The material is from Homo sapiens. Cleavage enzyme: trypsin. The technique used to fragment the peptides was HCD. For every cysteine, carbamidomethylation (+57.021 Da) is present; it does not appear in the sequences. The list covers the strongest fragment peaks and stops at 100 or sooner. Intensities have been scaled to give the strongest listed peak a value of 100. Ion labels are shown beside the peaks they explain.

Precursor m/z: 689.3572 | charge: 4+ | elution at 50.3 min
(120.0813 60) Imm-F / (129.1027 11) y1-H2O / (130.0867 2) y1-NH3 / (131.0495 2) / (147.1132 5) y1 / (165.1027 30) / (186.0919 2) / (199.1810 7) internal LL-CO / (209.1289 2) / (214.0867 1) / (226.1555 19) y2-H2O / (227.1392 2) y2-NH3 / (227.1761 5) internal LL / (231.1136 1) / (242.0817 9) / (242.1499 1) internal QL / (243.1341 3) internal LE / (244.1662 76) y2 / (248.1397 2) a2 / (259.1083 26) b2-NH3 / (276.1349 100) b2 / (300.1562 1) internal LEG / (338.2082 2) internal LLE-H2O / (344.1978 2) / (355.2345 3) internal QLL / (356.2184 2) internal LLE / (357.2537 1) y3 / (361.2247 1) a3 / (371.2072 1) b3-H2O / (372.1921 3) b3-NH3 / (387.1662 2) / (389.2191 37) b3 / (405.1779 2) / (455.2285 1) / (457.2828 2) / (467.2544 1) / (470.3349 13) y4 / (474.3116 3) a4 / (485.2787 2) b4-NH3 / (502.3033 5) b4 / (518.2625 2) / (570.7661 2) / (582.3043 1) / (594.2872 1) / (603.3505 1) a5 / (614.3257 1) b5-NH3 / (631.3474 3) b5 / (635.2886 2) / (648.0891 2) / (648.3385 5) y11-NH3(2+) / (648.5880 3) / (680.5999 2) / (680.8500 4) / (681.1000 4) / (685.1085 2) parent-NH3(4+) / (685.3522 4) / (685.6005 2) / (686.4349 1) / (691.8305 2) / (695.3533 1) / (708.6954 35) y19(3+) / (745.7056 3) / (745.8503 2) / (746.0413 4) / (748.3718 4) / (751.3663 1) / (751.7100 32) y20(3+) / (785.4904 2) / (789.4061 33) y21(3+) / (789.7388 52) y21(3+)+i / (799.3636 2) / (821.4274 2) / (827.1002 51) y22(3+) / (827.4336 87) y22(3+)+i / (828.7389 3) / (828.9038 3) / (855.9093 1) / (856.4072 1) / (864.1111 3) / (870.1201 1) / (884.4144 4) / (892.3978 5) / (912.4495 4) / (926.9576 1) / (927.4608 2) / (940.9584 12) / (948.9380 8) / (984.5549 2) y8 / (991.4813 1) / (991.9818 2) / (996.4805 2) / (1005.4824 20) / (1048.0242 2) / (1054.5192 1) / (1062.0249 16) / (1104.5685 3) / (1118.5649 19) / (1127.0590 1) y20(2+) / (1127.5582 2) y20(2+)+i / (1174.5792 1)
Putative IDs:
#1 FQLLEGPPESMGRGRDWNVDLIPK (confidence 0.90)
Modifications: none | Theoretical neutral mass: 2753.3959 Da | Explained intensity: 76% | Cleavages seen: 9 of 23 | Protein: Rab GDP dissociation inhibitor alpha (GDI1, P31150) | Protein's organism: Homo sapiens | Order not shown by the fragments: F1-Q2, G6-D16, W17-D20